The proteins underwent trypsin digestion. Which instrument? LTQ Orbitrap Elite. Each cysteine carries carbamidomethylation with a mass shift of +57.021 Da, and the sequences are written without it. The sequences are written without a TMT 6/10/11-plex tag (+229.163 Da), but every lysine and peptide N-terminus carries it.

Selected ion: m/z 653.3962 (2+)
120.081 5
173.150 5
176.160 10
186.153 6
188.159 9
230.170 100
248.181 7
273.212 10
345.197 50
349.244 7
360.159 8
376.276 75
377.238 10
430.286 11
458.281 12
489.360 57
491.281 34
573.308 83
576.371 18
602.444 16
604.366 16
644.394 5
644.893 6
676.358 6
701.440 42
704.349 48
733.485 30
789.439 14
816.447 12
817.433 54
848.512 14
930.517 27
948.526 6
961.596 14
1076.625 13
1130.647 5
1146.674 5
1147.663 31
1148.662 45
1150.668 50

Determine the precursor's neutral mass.
Result 1304.778 Da; calc: (m/z − 1.00728) × 2.

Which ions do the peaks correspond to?
y1 (376.276); y2 (489.360); y3 (602.444); y4 (733.485); y5 (848.512); y6 (961.596); b1 (345.197); b2 (458.281); b3 (573.308); b4 (704.349); b5 (817.433); b6 (930.517); a2 (430.286); a4 (676.358); a5 (789.439); prec-H2O 2+ (644.394); int. LDM (360.159); cleaved tag (230.170); prec-H2O 2+ M+1 (644.893)

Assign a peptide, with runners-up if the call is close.
DLDMLIK [firm, 99%]

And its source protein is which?
Nucleobindin-2 (Nucb2, Q9JI85), residues 154 to 160.